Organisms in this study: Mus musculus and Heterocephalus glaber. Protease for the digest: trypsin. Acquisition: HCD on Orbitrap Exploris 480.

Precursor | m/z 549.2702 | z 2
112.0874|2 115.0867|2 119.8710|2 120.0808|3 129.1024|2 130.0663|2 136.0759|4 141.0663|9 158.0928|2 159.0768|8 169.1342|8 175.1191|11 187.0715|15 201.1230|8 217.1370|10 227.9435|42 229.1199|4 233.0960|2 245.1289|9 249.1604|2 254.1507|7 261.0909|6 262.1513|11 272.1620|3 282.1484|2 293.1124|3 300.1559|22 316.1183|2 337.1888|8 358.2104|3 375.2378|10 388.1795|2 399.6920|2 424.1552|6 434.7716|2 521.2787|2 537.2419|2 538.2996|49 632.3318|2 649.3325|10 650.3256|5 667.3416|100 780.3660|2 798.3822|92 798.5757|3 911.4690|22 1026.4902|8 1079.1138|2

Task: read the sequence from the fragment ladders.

The precursor's neutral mass is 1096.526 Da, given m/z 549.2702 and charge 2+.

We read the y series from the C-terminus, starting from water plus a proton (19.018):
y1 175.1191: +156.1013 = R
y2 262.1513: +87.0322 = S
y3 375.2378: +113.0865 = L/I
y4 538.2996: +163.0618 = Y
y5 667.3416: +129.0420 = E
y6 798.3822: +131.0406 = M
y7 911.4690: +113.0868 = L/I
y8 1026.4902: +115.0212 = D
MH+ minus the last y ion: 71.04 = A

b fragments, read from the N-terminus, starting with one proton (1.007):
b? 187.0715: +186.0642 = a gap, perhaps W, or A + D, or E + G
b? 300.1559: +113.0844 = L/I

Record: peptide ADLMEYLSR, matched; mass 1096.522 Da, calculated. The mass differences alone cannot distinguish L from I.

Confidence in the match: near certain
Annotation: 175.1191 y1 | 262.1513 y2 | 375.2378 y3 | 538.2996 y4 | 667.3416 y5 | 798.3822 y6 | 399.6920 y6^2+ | 911.4690 y7 | 1026.4902 y8 | 187.0715 b2 | 300.1559 b3 | 158.0928 y1-NH3 | 358.2104 y3-NH3 | 649.3325 y5-H2O | 780.3660 y6-H2O | 282.1484 b3-H2O | 159.0768 a2 | 272.1620 a3 | 201.1230 LS internal | 229.1199 DL internal | 233.0960 ME-CO internal | 261.0909 ME internal | 293.1124 EY internal | 424.1552 MEY internal | 537.2419 LMEY internal | 112.0874 R-NH3 immonium | 136.0759 Y immonium